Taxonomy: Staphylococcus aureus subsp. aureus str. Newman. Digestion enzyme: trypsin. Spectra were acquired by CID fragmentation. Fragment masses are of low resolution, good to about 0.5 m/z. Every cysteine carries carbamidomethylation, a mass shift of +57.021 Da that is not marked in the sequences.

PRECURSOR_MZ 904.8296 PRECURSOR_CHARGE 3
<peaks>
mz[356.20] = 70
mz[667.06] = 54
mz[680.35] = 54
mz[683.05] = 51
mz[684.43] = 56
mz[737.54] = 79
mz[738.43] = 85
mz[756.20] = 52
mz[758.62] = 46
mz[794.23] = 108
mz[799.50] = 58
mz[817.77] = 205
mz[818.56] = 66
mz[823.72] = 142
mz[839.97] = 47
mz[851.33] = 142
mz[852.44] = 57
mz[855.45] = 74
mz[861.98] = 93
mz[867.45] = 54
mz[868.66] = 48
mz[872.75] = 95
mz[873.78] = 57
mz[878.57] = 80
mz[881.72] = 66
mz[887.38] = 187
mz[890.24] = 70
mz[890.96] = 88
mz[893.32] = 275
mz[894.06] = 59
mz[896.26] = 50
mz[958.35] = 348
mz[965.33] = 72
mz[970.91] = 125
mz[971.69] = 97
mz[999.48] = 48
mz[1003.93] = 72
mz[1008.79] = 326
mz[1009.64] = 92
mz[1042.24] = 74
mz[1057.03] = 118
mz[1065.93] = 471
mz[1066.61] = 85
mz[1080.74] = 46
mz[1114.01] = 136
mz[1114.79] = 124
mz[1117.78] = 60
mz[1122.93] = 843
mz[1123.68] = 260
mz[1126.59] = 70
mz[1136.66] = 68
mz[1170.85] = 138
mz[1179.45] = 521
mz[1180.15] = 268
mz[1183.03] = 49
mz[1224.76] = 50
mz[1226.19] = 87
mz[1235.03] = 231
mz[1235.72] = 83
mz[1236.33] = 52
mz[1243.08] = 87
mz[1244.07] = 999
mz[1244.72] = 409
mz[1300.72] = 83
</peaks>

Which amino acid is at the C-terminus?
It is lysine (K).

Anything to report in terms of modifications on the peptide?
The answer is yes: a heavy SILAC label on K19 and a heavy SILAC label on K23.

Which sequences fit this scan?
IIELNNTITNINNEINIIK(+8)ENEK(+8), confident

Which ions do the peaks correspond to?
{"737.54": "y_12++", "794.23": "y_13++", "851.33": "y_14++", "958.35": "y_16++", "1008.79": "y_17++", "1065.93": "y_18++", "1122.93": "y_19++", "1179.45": "y_20++", "1244.07": "y_21++", "356.20": "b_3+", "1126.59": "b_10+", "855.45": "b_15++"}

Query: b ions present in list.
b3, b10 and b15.

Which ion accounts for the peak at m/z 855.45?
Peak m/z 855.45 -> b_15++: the first 15 residues (IIELNNTITNINNEI), charge 2+.

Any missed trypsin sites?
No missed sites.